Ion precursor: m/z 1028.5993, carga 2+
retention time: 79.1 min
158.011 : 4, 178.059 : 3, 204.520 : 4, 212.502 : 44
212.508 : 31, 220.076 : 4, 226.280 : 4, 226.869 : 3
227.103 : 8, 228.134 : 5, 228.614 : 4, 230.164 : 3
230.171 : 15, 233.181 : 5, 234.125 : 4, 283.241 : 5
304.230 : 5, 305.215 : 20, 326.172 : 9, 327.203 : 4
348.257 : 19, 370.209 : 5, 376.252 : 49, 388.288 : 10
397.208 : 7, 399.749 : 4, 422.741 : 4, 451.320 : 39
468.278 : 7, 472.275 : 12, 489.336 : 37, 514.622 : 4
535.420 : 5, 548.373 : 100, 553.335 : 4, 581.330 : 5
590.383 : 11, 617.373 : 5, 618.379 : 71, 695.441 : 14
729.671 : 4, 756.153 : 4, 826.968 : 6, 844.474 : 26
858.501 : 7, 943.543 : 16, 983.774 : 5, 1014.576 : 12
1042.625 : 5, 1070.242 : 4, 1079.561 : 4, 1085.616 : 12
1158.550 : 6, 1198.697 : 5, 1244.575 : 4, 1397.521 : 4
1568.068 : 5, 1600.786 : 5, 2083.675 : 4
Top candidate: [+304.2071]-ALEPEVAALYFPK[+304.2071]
Reliability: very strong
Mods: a TMTpro tag on the N-terminus and a TMTpro tag on K13 | Molecular formula: C86[13C]14H156N16[15N]4O25 | Calculated mass: 2055.1902 Da | Matched intensity: 64% | Bonds covered: 11 of 12 | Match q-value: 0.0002 | Measured neutral mass: 2055.184 Da
Assigned peaks: 227.10 [EP internal], 305.22 [whole tag], 326.17 [PEV internal], 348.26 [a(1)], 376.25 [b(1)], 397.21 [PEVA internal], 451.32 [y(1)], 489.34 [b(2)], 548.37 [y(2)], 581.33 [PEVAAL internal], 590.38 [a(3)], 618.38 [b(3)], 695.44 [y(3)], 844.47 [b(5)], 858.50 [y(4)], 943.54 [b(6)], 1014.58 [b(7)], 1042.63 [y(6)], 1085.62 [b(8)], 1198.70 [b(9)]

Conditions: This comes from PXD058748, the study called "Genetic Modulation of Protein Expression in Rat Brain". Species: Rattus norvegicus. Recorded for this sample: material: whole brain. Proteins were digested with trypsin. For these measurements the instrument was Orbitrap Fusion and fragmentation was done by HCD.